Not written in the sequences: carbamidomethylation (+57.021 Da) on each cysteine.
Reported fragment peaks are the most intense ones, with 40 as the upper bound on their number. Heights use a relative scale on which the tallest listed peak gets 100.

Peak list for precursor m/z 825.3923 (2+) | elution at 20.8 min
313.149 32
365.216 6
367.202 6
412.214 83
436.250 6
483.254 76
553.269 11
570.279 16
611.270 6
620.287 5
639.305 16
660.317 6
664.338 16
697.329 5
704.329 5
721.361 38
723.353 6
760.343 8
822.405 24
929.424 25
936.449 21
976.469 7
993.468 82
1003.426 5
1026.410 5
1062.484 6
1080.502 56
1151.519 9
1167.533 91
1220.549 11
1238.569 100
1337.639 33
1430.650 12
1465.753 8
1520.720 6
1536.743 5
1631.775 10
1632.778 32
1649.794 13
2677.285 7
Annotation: 313.149 is b3 | 365.216 is y3 | 412.214 is b4 | 436.250 is y4 | 483.254 is b5 | 611.270 is y14-NH3 2+ | 639.305 is b7-H2O | 660.317 is y15-H2O 2+ | 664.338 is y7 | 704.329 is y8-NH3 | 721.361 is y8 | 822.405 is y9 | 929.424 is b10 | 936.449 is y10 | 993.468 is y11 | 1062.484 is y12-H2O | 1080.502 is y12 | 1167.533 is y13 | 1220.549 is y14-H2O | 1238.569 is y14 | 1337.639 is y15 | 1536.743 is y17
Interpretation: [Acetyl]-AAQVASSGNTGGGNAAFK, 99%
Elemental formula: C68H108N22O26; Monoisotopic mass: 1648.7805 Da; Protein: T-complex protein 1 subunit delta (PDIGIT_LOCUS4559, A0A9W4U8Y1); Protein positions: 2-19

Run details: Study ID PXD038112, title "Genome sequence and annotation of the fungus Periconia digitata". The sample material stems from Periconia digitata. Sample conditions: strain: Y3 (CNCM I-4278); material: mycelium. Proteins were digested with trypsin. Instrument of acquisition: timsTOF Pro.